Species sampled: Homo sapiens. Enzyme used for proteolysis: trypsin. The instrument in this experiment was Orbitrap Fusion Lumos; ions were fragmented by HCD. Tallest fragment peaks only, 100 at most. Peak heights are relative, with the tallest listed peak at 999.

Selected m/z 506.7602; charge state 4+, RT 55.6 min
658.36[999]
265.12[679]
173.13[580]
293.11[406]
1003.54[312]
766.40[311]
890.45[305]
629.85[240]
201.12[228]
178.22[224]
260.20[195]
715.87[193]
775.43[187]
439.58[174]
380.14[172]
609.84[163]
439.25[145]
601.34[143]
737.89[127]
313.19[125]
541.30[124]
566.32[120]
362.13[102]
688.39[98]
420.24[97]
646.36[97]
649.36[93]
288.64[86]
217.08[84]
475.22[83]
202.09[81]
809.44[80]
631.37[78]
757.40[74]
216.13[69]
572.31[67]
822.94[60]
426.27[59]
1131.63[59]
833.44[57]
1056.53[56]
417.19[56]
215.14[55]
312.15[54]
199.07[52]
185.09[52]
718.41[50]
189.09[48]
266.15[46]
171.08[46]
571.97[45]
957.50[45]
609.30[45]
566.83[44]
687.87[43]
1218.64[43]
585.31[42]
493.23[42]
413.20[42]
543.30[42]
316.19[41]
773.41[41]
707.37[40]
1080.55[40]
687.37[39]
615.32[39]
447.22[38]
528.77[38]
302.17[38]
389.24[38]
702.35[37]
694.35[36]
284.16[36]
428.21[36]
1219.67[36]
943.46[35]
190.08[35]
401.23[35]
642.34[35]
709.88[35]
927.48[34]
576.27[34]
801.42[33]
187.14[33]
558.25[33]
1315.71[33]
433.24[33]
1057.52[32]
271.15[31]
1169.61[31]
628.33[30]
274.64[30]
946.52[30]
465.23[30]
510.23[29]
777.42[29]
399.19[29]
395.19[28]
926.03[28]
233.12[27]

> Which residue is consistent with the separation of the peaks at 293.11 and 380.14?
The peaks are 87.03 apart, matching serine (S) with residue mass 87.03.

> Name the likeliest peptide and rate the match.
YESLTDPSKLDSGK(+114.04)ELK
Match confidence: 99%

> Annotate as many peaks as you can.
- 173.13: SL-CO internal
- 185.09: PS internal
- 187.14: LT-CO internal
- 189.09: ES-CO internal
- 199.07: ES-H2O internal
- 201.12: SL internal
- 215.14: LT internal
- 216.13: SK internal
- 217.08: ES internal
- 260.20: y2
- 265.12: a2
- 284.16: SLT-H2O internal
- 293.11: b2
- 302.17: SLT internal
- 313.19: PSK internal
- 316.19: y4²⁺
- 362.13: b3-H2O
- 380.14: b3
- 389.24: y3
- 417.19: SLTD internal
- 426.27: PSKL internal
- 428.21: DPSK internal
- 439.25: y11³⁺
- 439.58: y11³⁺ isotope
- 475.22: b4-H2O
- 493.23: b4
- 541.30: PSKLD internal
- 566.32: y9²⁺
- 576.27: b5-H2O
- 609.84: y10²⁺
- 628.33: PSKLDS internal
- 631.37: y4
- 649.36: y11-H2O²⁺
- 658.36: y11²⁺
- 688.39: y5
- 707.37: y12-NH3²⁺
- 715.87: y12²⁺
- 757.40: y13-H2O²⁺
- 766.40: y13²⁺
- 775.43: y6
- 822.94: y14²⁺
- 890.45: y7
- 1003.54: y8
- 1131.63: y9
- 1315.71: y11

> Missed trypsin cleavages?
Cleavage did not occur after K9; the total is 1.

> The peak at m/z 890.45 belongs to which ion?
The signal at m/z 890.45 corresponds to y7, namely the last 7 residues (DSGKELK), charge 1+.

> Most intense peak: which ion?
m/z 658.36 is assigned as y11²⁺, that is, the last 11 residues (PSKLDSGKELK), charge 2+.